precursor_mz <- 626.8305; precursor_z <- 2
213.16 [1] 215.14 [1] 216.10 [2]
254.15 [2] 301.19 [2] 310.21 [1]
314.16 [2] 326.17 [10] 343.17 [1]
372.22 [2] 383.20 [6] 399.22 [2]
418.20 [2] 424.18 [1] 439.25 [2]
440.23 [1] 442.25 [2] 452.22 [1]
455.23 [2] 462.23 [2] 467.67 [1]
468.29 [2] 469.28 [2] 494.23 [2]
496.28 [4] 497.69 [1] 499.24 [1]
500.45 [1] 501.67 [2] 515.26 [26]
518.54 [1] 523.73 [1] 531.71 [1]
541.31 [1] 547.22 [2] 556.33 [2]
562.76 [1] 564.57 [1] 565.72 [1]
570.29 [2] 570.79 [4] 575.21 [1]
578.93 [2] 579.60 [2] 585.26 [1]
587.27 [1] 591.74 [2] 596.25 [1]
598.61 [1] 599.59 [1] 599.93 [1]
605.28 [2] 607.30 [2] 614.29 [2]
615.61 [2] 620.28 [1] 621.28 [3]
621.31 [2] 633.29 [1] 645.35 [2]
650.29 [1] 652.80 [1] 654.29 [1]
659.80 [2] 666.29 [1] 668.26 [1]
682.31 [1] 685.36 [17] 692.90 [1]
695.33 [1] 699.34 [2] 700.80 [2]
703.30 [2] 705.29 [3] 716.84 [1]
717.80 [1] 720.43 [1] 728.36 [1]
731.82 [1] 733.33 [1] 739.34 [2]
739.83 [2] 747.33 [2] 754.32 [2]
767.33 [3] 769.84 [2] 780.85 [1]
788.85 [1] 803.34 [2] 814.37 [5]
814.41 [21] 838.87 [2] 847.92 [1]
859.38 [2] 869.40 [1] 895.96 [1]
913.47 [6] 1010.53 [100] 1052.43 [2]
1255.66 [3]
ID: IEPVEGIPEGGR
Confidence: 0.99
Next best: -
PTMs: none
Formula: C54H89N15O19
Error: +0.4 ppm
Explained intensity: 56%
Bond coverage: 7 of 11
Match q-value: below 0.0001
Protein match: Acyl-acyl carrier protein synthetase (CCNA_01807, A0A0H3C7G6)
Observed mass: 1251.646 Da
Identified fragments: 215.14 (a2), 326.17 (internal-EPV), 399.22 (internal-VEGI), 418.20 (y4), 439.25 (b4), 496.28 (internal-PVEGI), 515.26 (y5), 570.29 (y11++), 685.36 (y7), 814.41 (y8), 913.47 (y9), 1010.53 (y10)

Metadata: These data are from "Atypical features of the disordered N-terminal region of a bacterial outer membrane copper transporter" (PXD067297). The sample is from Caulobacter vibrioides NA1000. Experimental condition: strain: NA1000; medium: PYE. The proteins were cleaved with trypsin. The experiment used timsTOF Pro as its mass spectrometer.